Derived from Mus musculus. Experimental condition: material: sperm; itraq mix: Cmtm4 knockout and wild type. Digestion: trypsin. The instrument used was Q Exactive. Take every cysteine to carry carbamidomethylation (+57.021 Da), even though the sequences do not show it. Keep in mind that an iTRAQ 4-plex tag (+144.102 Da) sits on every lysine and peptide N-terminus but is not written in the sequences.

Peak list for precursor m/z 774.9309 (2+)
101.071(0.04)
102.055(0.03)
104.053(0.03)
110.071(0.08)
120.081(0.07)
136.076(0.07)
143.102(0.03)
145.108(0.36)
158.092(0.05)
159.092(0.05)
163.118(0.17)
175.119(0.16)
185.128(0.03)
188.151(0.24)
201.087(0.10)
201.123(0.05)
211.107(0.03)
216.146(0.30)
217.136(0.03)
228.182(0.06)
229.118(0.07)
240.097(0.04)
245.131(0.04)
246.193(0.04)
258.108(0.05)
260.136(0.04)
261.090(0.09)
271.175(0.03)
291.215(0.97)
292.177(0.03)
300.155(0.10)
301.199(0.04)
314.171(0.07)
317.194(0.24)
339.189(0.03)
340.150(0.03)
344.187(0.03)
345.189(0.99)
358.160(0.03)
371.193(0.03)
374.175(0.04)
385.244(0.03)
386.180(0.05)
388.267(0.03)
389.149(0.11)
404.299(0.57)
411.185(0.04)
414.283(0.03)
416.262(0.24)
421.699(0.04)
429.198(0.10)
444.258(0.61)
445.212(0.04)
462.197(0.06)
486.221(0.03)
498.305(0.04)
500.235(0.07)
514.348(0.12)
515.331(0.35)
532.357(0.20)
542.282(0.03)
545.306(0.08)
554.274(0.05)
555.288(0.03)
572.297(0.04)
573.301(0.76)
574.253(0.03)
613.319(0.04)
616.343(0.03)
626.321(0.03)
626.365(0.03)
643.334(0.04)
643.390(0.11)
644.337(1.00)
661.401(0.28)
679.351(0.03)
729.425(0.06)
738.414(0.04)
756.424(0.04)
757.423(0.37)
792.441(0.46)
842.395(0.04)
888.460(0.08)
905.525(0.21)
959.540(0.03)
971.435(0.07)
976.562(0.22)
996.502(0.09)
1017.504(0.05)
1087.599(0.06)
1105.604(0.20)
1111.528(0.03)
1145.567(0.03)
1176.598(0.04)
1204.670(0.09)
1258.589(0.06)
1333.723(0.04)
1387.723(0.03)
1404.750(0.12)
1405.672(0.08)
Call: AEVEAIMEQLK - 0.99
PTMs: only the fixed ones; Monoisotopic mass: 1547.8473 Da; Precursor mass error: -0.0 ppm; Explained intensity: 82%; Order not fixed by the main ion series: none
Identified fragments: 644.34 -> b5+; 345.19 -> b2+; 291.22 -> y1+; 573.30 -> b4+; 444.26 -> b3+; 404.30 -> y2+; 792.44 -> y5+; 757.42 -> b6+; 145.11 -> tag ion; 515.33 -> y3-NH3+; 216.15 -> b1+; 661.40 -> y4+; 317.19 -> a2+; 188.15 -> a1+; 416.26 -> a3+; 976.56 -> y7+; 905.53 -> y6+; 1105.60 -> y8+; 532.36 -> y3+; 514.35 -> y3-H2O+; 389.15 -> internal MEQ; 643.39 -> y4-H2O+; 429.20 -> internal EVEA; 201.09 -> internal EA; 300.16 -> internal VEA; 261.09 -> internal ME; 1204.67 -> y9+; 888.46 -> b7+; 545.31 -> a4+; 314.17 -> internal EAI; 229.12 -> internal EV; 729.43 -> a6+; 1087.60 -> y8-H2O+; 258.11 -> internal EQ; 201.12 -> internal EV-CO; 1017.50 -> b8+; 445.21 -> internal EAIM; 1333.72 -> y10+; 101.07 -> Q immonium; 374.18 -> internal IME; 240.10 -> internal EQ-H2O; 245.13 -> internal IM; 358.16 -> internal EVE; 104.05 -> M immonium; 616.34 -> a5+; 959.54 -> y7-NH3+; 185.13 -> internal AI; 340.15 -> internal EVE-H2O; 1145.57 -> b9+; 371.19 -> internal EQL; 217.14 -> internal IM-CO; 555.29 -> b4-H2O+; 211.11 -> internal EV-H2O; 102.06 -> E immonium; 626.32 -> b5-H2O+